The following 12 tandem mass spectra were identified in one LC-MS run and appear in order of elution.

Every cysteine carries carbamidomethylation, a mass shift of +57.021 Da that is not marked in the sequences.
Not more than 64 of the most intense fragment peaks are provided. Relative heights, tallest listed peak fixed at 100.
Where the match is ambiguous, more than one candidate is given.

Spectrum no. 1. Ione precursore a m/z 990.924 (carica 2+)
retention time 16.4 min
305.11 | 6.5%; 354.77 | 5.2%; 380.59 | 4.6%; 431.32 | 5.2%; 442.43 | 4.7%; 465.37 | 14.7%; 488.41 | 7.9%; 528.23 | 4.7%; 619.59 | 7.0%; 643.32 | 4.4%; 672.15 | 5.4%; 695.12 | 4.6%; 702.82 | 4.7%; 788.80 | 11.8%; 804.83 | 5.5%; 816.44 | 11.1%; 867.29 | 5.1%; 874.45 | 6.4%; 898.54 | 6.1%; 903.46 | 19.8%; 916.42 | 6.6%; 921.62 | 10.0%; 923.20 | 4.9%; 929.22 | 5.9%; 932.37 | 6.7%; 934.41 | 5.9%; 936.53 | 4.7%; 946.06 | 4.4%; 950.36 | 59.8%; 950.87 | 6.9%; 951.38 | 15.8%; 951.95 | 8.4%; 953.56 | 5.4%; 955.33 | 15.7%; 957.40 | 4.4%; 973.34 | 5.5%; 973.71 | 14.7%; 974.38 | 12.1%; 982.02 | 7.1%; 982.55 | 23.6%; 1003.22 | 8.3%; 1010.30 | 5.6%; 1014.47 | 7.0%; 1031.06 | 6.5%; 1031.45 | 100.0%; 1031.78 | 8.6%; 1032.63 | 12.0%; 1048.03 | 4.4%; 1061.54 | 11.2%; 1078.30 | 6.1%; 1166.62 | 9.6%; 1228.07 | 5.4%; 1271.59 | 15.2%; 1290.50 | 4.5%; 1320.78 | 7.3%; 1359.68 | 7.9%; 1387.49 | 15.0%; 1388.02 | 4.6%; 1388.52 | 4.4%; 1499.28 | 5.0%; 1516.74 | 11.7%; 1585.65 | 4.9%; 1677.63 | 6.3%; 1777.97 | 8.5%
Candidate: RNEQSSNSQPCVECTGK - 99%
Matched peaks:
- y3, 305.11
- y4, 465.37
- b4, 528.23
- b7, 816.44
- b8, 903.46
- y8-H2O, 932.37
- y8, 950.36
- precursor-H2O^2, 982.02
- b9-NH3, 1014.47
- b9, 1031.45
- y9-NH3, 1061.54
- b11-NH3, 1271.59
- a12, 1359.68
- b12, 1387.49
- b13, 1516.74
- b15, 1777.97

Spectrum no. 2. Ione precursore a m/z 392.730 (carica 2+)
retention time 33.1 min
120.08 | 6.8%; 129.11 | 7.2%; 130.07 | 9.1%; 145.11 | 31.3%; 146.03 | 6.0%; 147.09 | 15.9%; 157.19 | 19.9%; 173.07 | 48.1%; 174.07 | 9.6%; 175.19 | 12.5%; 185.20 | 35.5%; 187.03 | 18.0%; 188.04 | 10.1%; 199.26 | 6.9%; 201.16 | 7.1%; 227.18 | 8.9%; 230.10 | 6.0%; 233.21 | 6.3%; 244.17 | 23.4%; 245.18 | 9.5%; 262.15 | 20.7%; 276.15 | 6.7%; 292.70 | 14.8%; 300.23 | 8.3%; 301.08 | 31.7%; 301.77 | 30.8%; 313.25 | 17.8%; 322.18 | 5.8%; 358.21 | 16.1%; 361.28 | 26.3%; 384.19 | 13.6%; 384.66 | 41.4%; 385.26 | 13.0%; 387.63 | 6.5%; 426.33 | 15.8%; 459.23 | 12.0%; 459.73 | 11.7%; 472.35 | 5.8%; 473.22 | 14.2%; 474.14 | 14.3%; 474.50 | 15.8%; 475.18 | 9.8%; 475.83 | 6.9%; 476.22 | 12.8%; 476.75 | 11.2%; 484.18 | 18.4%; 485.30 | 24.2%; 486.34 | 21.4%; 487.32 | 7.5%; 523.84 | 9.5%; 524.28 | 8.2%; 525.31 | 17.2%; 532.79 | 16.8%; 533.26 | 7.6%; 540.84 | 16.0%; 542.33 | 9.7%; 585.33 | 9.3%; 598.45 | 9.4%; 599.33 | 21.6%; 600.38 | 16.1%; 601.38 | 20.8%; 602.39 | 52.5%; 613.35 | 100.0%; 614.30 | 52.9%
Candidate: ALQIDPK - 85%
Matched peaks:
- y1-H2O, 129.11
- y1, 147.09
- a2, 157.19
- b2, 185.20
- y2-NH3, 227.18
- y2, 244.17
- y5^2, 301.08
- b3, 313.25
- b4, 426.33
- y4, 472.35
- b5-NH3, 524.28
- y5, 600.38

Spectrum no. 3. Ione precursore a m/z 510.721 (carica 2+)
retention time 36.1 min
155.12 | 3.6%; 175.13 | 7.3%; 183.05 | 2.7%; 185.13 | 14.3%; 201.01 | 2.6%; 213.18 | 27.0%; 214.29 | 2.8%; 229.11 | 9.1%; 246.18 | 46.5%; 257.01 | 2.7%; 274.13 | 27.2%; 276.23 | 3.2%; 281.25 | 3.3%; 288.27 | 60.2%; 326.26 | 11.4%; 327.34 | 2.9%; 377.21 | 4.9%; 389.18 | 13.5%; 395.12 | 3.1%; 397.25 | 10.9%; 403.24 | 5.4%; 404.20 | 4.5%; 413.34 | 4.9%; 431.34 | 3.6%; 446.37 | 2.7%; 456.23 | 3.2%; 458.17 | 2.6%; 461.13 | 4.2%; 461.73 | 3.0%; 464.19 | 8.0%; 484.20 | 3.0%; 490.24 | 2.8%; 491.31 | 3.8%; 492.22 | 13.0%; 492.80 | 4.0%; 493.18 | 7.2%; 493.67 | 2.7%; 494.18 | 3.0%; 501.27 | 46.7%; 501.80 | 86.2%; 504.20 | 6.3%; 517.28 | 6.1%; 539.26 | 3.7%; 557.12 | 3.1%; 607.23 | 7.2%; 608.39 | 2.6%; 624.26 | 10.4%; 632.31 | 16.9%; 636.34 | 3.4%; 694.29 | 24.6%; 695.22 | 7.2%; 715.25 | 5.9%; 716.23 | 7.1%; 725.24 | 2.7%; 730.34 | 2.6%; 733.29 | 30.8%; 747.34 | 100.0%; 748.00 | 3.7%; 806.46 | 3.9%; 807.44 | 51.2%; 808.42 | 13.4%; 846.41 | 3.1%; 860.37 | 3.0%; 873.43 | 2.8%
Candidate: CLDDNDLR - 99%
Matched peaks:
- y1, 175.13
- a2, 246.18
- b2, 274.13
- y2, 288.27
- b3, 389.18
- y3, 403.24
- precursor-H2O^2, 501.80
- b4, 504.20
- y4, 517.28
- y5, 632.31
- b6-H2O, 715.25
- b6-NH3, 716.23
- y6-NH3, 730.34
- b6, 733.29
- y6, 747.34
- b7, 846.41
- y7, 860.37

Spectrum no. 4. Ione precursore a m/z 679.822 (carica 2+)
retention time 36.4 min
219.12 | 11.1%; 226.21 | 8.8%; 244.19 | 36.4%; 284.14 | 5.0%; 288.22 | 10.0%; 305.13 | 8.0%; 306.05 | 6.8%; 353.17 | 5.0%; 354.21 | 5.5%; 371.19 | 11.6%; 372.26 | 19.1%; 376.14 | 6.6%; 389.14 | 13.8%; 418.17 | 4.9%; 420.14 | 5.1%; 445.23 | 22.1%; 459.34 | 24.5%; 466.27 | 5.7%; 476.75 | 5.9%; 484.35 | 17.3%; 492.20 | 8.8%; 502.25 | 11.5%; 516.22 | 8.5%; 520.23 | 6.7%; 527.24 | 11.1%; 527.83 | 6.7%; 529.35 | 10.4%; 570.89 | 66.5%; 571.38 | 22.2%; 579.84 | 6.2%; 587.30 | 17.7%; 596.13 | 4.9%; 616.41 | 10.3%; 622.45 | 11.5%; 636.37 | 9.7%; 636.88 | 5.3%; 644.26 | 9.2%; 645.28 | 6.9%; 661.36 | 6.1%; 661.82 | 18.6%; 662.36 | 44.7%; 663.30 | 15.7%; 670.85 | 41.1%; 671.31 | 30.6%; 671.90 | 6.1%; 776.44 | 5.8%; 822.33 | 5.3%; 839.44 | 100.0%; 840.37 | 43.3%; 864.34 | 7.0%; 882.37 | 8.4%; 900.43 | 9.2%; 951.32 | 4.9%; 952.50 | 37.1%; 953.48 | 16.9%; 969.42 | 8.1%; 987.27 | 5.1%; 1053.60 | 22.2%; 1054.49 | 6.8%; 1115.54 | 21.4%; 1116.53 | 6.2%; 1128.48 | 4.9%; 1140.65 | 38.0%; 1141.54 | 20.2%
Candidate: SMSTLCGYSKPK - 99%
Matched peaks:
- b2, 219.12
- y2-H2O, 226.21
- y2, 244.19
- b3-H2O, 288.22
- y3-H2O, 354.21
- y3, 372.26
- b4-H2O, 389.14
- y4, 459.34
- y8^2, 476.75
- a5, 492.20
- b5-H2O, 502.25
- b5, 520.23
- y9^2, 527.24
- y10^2, 570.89
- y5, 622.45
- y11^2, 636.37
- y6-H2O, 661.36
- b6-H2O or y6-NH3, 662.36
- precursor-H2O^2, 670.85
- y7-NH3, 822.33
- y7, 839.44
- y7 13C, 840.37
- b8-H2O, 882.37
- b8, 900.43
- y8, 952.50
- y8 13C, 953.48
- b9-H2O, 969.42
- y9, 1053.60
- y9 13C, 1054.49
- b10, 1115.54
- b10 13C, 1116.53
- y10, 1140.65
- y10 13C, 1141.54

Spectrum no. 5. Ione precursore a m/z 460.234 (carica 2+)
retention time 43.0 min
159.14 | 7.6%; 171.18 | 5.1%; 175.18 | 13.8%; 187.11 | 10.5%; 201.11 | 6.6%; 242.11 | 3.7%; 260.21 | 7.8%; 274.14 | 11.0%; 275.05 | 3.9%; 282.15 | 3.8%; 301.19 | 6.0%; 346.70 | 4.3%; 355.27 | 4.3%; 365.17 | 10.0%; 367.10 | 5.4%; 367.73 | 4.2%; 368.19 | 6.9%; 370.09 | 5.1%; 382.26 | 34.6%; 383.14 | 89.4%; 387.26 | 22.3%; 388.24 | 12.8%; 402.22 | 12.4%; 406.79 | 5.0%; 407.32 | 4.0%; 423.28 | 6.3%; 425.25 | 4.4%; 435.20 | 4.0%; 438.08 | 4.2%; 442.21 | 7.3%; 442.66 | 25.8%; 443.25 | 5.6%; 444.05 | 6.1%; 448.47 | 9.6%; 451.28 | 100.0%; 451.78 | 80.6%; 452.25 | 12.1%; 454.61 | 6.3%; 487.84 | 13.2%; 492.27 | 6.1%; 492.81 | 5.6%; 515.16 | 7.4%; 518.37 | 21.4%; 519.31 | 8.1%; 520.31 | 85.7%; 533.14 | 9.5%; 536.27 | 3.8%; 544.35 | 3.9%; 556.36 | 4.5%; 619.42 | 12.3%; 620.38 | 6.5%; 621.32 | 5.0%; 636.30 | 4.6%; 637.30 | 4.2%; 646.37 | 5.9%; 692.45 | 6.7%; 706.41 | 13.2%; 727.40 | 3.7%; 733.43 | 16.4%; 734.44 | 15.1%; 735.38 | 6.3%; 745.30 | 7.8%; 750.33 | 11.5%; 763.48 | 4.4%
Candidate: DANTMLVR - 99%
Matched peaks:
- a2, 159.14
- y1, 175.18
- b2, 187.11
- y2, 274.14
- y3, 387.26
- b4, 402.22
- precursor-H2O^2, 451.28
- b5-H2O, 515.16
- y4, 518.37
- y4 13C, 519.31
- b5, 533.14
- y5, 619.42
- y5 13C, 620.38
- b6, 646.37
- b7-H2O, 727.40
- y6, 733.43
- b7, 745.30

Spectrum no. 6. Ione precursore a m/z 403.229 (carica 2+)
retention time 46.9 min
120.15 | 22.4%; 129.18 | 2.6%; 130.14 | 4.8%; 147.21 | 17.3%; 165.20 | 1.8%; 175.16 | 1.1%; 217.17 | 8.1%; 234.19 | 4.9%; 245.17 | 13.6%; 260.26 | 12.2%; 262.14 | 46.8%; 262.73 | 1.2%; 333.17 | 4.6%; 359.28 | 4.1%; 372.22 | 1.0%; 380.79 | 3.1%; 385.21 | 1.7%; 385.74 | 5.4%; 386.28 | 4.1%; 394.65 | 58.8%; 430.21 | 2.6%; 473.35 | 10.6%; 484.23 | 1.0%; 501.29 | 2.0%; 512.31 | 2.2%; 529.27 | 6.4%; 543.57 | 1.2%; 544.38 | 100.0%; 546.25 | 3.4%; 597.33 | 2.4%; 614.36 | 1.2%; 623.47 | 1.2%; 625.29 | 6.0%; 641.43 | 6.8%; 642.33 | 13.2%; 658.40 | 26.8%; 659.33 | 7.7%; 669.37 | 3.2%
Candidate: FNANVLK - 99%
Matched peaks:
- y1-H2O, 129.18
- y1-NH3, 130.14
- y1, 147.21
- a2, 234.19
- b2-NH3, 245.17
- y2, 260.26
- b2, 262.14
- b3, 333.17
- y3, 359.28
- precursor-H2O^2, 394.65
- b4-NH3, 430.21
- y4, 473.35
- b5-NH3, 529.27
- y5, 544.38
- b5, 546.25
- b6-NH3, 642.33
- y6, 658.40
- b6, 659.33

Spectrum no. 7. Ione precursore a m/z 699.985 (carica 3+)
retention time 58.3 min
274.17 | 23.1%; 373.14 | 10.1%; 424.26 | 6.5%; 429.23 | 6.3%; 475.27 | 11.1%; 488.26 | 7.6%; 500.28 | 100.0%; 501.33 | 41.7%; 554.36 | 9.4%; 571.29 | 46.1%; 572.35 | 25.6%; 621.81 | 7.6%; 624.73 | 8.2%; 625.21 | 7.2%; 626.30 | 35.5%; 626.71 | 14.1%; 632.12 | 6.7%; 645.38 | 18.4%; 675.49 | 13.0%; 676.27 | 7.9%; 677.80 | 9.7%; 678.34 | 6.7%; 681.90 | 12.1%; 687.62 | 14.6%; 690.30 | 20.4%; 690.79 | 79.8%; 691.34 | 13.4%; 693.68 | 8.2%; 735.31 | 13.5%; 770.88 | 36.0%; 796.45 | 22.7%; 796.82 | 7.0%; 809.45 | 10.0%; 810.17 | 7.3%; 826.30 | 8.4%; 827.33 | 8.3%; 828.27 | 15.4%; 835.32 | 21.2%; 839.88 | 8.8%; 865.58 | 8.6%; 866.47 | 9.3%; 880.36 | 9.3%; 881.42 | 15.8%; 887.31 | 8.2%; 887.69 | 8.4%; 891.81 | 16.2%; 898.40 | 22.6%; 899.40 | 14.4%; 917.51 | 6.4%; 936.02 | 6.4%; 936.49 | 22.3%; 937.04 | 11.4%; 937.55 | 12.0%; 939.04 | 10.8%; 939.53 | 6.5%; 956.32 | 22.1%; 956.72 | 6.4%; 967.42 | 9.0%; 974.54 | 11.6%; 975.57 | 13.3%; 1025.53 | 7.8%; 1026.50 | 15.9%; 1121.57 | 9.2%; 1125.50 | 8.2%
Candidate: SVELEADADGGEPVVHCTGR - 90%
Matched peaks:
- b4, 429.23
- y4-H2O, 475.27
- y13^2, 677.80
- y14^2 or b15^2, 735.31
- y15^2, 770.88
- y7, 828.27
- y16^2, 835.32
- y17^2, 891.81
- y18^2, 956.32

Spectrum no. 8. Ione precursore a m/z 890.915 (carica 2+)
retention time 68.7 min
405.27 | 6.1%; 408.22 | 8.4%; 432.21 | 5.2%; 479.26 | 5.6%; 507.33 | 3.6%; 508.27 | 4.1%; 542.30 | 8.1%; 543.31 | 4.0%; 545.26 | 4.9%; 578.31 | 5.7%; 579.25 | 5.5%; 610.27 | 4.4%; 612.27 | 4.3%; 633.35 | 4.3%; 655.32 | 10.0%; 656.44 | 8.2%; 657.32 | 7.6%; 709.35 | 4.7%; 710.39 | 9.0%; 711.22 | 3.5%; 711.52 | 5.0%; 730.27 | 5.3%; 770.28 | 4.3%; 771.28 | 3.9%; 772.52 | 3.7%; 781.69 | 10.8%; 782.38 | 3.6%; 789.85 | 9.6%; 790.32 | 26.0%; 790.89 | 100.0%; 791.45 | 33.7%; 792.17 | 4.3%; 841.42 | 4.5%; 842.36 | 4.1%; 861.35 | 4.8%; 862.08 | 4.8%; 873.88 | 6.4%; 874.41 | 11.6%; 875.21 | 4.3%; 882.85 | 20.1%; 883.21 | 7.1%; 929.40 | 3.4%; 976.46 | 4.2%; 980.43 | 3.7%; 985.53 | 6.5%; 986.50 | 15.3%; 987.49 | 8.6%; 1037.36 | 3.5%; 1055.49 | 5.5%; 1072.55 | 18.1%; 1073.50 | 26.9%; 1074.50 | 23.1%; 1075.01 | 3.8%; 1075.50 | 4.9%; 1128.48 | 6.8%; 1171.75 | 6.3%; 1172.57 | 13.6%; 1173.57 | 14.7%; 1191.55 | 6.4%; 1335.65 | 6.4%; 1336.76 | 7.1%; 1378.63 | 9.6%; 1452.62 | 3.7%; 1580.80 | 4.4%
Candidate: AMPFYVSGSADLHGSNK - 90%
Matched peaks:
- y4, 405.27
- y5, 542.30
- b5, 610.27
- y6, 655.32
- b6, 709.35
- y7, 770.28
- y15^2, 790.32
- y8, 841.42
- precursor-NH3^2, 882.85
- y10, 985.53
- y11-NH3, 1055.49
- y11, 1072.55
- y12, 1171.75

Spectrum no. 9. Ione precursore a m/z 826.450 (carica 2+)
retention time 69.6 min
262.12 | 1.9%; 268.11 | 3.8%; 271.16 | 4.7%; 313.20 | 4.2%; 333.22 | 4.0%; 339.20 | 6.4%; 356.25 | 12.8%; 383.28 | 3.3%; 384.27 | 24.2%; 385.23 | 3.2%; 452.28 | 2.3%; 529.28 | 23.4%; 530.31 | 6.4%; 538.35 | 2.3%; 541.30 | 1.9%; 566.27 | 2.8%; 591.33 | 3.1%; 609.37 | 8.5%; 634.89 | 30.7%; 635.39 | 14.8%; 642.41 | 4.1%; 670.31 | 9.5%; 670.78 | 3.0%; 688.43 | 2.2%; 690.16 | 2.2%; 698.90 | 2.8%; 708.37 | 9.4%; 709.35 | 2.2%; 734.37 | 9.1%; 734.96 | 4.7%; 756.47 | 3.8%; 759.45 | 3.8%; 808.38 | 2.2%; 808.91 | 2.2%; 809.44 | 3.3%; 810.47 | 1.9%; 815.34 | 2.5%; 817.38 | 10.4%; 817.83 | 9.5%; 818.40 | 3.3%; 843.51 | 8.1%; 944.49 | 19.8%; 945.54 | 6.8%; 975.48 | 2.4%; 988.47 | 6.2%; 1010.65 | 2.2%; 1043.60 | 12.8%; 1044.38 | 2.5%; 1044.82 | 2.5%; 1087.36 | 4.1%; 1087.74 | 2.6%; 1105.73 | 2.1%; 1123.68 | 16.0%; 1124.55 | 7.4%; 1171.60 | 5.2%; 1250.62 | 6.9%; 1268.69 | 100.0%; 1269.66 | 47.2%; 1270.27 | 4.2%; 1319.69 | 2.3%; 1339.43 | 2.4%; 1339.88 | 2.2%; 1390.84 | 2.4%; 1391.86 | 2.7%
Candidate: LAAGAPGAVTSNLPVADK - 99%
Matched peaks:
- y2, 262.12
- b4, 313.20
- y3, 333.22
- a5, 356.25
- b5, 384.27
- b5 13C, 385.23
- y5, 529.28
- y5 13C, 530.31
- b7, 538.35
- b8-H2O, 591.33
- b8, 609.37
- y13^2, 634.89
- y6, 642.41
- y14^2, 670.31
- y15^2, 698.90
- b9, 708.37
- b9 13C, 709.35
- y16^2, 734.37
- y7, 756.47
- b10, 809.44
- b10 13C, 810.47
- precursor-H2O^2, 817.38
- y8, 843.51
- y9, 944.49
- y9 13C, 945.54
- b12, 1010.65
- y10, 1043.60
- b13-H2O, 1105.73
- b13, 1123.68
- b13 13C, 1124.55
- y12, 1171.60
- y13-H2O, 1250.62
- y13, 1268.69
- y13 13C, 1269.66
- b15, 1319.69
- y14, 1339.88
- b16, 1390.84

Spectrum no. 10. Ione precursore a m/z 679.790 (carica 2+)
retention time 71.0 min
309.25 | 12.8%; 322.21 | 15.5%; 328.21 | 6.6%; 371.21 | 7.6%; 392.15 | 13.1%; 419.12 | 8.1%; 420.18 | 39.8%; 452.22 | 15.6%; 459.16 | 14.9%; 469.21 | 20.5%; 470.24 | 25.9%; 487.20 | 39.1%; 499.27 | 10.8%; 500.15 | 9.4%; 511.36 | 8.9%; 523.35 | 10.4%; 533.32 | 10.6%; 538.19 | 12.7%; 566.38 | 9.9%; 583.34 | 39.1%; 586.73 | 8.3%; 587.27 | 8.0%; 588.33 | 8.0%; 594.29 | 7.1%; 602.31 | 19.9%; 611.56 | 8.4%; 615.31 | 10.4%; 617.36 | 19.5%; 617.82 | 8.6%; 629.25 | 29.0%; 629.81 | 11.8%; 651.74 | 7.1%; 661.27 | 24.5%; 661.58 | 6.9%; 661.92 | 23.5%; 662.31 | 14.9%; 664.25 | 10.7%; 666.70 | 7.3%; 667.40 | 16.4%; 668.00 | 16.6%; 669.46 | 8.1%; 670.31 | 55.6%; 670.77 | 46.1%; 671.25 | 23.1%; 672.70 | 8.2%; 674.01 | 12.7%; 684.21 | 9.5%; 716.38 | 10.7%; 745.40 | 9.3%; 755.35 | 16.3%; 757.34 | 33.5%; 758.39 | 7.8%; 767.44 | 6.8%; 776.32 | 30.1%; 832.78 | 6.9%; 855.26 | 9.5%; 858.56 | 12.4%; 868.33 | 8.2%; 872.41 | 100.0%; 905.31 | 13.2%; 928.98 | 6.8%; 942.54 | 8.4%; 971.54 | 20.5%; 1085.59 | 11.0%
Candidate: TGDNVDQCFFR - 99%
Matched peaks:
- y2, 322.21
- b4-NH3, 371.21
- y3-NH3, 452.22
- y3 or b5-H2O, 469.21
- b5-NH3, 470.24
- b5, 487.20
- b6, 602.31
- y4, 629.25
- precursor-H2O^2, 670.31
- y5, 757.34
- y5 13C, 758.39
- y6, 872.41
- y7, 971.54
- y8, 1085.59

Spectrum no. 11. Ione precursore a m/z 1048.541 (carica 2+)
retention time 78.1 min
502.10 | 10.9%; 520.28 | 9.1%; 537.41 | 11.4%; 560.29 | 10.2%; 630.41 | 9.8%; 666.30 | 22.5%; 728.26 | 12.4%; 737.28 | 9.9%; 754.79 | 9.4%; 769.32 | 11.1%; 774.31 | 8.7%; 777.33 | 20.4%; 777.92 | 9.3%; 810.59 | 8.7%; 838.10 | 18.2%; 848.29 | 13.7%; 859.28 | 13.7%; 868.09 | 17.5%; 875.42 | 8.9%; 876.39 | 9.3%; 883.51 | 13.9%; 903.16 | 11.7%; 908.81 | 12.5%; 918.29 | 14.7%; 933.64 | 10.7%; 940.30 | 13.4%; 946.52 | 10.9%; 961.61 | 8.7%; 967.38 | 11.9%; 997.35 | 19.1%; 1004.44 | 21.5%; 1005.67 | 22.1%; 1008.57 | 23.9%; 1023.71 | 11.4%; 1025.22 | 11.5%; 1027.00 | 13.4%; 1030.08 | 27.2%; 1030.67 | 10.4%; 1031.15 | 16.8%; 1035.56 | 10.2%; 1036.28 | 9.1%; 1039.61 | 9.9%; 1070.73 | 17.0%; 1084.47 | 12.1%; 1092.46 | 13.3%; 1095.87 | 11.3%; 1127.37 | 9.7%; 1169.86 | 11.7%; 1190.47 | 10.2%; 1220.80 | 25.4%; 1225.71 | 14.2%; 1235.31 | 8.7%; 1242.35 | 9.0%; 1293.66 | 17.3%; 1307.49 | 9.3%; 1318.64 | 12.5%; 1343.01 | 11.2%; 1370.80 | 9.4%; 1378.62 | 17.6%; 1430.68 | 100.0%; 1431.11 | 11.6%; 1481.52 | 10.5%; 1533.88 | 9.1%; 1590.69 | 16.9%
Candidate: LTVSHQPLTDSIEQDTALK - 90%
Matched peaks:
- b5-H2O, 520.28
- y10^2, 560.29
- b6, 666.30
- b8, 876.39
- y9, 1004.44
- precursor-H2O^2, 1039.61
- b10, 1092.46
- y13, 1430.68

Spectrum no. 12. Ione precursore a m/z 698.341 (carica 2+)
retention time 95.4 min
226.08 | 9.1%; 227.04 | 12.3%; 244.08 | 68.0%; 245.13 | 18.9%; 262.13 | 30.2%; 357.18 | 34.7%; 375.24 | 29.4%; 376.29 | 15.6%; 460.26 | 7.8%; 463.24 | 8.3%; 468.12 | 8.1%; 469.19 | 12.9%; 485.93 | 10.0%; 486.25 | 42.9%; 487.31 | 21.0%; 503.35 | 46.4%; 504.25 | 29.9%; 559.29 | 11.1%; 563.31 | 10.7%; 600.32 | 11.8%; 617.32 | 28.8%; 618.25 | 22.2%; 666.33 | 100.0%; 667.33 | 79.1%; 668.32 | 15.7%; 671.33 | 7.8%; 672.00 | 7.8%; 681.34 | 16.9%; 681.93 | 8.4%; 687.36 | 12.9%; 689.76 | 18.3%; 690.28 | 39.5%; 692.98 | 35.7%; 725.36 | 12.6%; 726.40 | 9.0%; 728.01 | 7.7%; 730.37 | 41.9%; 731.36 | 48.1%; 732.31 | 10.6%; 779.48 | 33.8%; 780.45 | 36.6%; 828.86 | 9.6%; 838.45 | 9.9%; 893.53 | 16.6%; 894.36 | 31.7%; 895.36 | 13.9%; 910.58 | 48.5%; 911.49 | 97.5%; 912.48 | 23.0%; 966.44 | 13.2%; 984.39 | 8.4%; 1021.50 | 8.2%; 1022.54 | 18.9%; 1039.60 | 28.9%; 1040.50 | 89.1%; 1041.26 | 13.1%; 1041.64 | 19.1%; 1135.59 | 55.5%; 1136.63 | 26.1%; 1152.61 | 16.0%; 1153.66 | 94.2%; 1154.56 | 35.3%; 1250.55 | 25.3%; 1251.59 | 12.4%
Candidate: DQLEMIYQLDK - 99%
Matched peaks:
- b2-H2O, 226.08
- b2-NH3, 227.04
- b2, 244.08
- y2, 262.13
- b3, 357.18
- y3, 375.24
- b4-NH3, 469.19
- b4, 486.25
- y4, 503.35
- b5-NH3, 600.32
- b5, 617.32
- y5, 666.33
- b6, 730.37
- y6, 779.48
- b7, 893.53
- y7, 910.58
- b8, 1021.50
- y8-NH3, 1022.54
- y8, 1039.60
- y9, 1152.61

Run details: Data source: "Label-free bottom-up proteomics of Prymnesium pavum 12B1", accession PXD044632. Sample: Prymnesium parvum. Proteolysis: trypsin. Tandem mass spectra were obtained on Orbitrap Fusion by means of CID fragmentation. Fragments were measured at unit resolution, so match them within 0.5 m/z.